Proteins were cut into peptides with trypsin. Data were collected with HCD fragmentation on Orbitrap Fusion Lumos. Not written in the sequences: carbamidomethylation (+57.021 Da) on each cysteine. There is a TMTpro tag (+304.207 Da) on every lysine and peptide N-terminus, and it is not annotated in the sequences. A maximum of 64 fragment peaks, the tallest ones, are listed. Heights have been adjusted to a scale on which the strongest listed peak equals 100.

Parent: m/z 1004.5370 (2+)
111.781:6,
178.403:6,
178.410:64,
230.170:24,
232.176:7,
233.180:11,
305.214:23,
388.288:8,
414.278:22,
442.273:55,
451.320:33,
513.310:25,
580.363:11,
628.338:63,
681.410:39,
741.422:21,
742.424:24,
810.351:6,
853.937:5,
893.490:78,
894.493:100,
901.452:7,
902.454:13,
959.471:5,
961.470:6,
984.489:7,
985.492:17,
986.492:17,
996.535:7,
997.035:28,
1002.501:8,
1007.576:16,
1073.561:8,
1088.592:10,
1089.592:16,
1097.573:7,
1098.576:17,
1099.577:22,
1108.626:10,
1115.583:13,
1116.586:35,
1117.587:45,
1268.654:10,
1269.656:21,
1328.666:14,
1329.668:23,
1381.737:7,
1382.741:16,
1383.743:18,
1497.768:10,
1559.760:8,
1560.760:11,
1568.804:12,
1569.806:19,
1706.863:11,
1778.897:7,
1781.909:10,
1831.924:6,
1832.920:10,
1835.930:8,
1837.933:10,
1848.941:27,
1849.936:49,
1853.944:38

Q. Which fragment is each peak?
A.
* 451.320 = y1
* 580.363 = y2
* 681.410 = y3
* 893.490 = y5
* 442.273 = b1
* 513.310 = b2
* 628.338 = b3
* 741.422 = b4
* 901.452 = b5
* 1002.501 = b6
* 1115.583 = b7
* 984.489 = b6-18
* 1097.573 = b7-18
* 414.278 = a1
* 305.214 = whole tag

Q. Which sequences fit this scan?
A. HADICTLPDTEK
Probability correct: 0.99

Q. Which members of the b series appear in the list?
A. b1, b2, b3, b4, b5, b6 and b7.

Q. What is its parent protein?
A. Albumin (ALB, P02769, Bos taurus), residues 533 to 544.

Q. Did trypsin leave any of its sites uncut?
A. Missed cleavages: none.

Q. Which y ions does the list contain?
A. y1, y2, y3 and y5.